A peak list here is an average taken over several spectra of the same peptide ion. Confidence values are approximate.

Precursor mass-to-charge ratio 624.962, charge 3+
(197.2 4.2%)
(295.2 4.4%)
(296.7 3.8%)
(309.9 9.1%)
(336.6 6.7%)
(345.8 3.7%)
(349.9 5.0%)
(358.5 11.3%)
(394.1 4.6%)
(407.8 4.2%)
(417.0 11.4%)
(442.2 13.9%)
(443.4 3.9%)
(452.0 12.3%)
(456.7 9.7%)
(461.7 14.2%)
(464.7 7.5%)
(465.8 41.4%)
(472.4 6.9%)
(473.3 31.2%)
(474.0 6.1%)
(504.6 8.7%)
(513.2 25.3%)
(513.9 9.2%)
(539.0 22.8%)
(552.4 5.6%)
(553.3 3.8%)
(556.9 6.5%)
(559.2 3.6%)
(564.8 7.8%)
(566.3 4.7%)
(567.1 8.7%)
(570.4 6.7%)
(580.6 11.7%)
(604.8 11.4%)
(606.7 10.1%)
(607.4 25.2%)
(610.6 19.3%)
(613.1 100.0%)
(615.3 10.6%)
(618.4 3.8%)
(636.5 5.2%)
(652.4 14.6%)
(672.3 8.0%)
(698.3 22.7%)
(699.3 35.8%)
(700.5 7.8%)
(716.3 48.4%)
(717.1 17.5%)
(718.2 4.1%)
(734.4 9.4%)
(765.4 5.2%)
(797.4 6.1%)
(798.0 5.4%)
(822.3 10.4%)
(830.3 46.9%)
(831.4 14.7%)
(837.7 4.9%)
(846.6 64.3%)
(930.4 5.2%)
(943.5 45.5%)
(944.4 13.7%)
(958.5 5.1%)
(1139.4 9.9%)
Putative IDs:
1. RASHTT[+79.9663]PVLMEKPYY (0.60)
2. RAS[+79.9663]HTTPVLMEKPYY (0.20)
3. RASHT[+79.9663]TPVLMEKPYY (0.15)
The peaks do not settle the modification site.
Interpreted peaks (top candidate): {"b14++": 846.6, "b12++ or b6-H2O": 716.3, "y6": 830.3, "y7": 943.5, "b8++": 465.8, "y5": 699.3, "b9-H3PO4++": 473.3, "b10-H3PO4++": 539.0, "b11++": 652.4, "y3": 442.2, "y7 iso1": 944.4, "b8-H3PO4++": 417.0, "b8-H2O++": 456.7, "b6": 734.4, "y5 iso1": 700.5, "y7++": 472.4, "b14-H3PO4++": 797.4, "y4-H2O": 552.4, "b8": 930.4, "y3 iso1": 443.4}

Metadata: Sample: Plasmodium falciparum. Fragmentation | CID. The fragment scans are low resolution (about ±0.5 m/z).